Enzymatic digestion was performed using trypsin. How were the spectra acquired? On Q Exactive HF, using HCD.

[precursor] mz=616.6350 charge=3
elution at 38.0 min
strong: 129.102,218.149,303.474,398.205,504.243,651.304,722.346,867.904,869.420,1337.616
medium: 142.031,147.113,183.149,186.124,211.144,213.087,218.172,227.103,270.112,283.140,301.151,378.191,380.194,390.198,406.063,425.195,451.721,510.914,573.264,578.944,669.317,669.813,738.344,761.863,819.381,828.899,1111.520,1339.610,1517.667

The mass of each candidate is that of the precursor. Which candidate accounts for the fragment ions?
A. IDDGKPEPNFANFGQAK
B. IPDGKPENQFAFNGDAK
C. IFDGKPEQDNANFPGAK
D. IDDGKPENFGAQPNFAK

B = IPDGKPENQFAFNGDAK. Tally of matched b and y ions: 3 for A, 14 for B, 3 for C and 3 for D.

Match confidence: 0.99
What each peak is:
- 147.113: y1
- 218.149: y2
- 390.198: y4
- 504.243: y5
- 651.304: y6
- 722.346: y7
- 869.420: y8
- 1111.520: y10
- 1337.616: y12
- 669.317: y12++
- 761.863: y14++
- 819.381: y15++
- 867.904: y16++
- 578.944: y16+++
- 211.144: b2
- 129.102: y1-H2O
- 183.149: a2
- 186.124: internal-GK
- 213.087: internal-PD
- 227.103: internal-PE
- 301.151: internal-DGK
- 398.205: internal-PDGK
- 669.813: y12++ isotope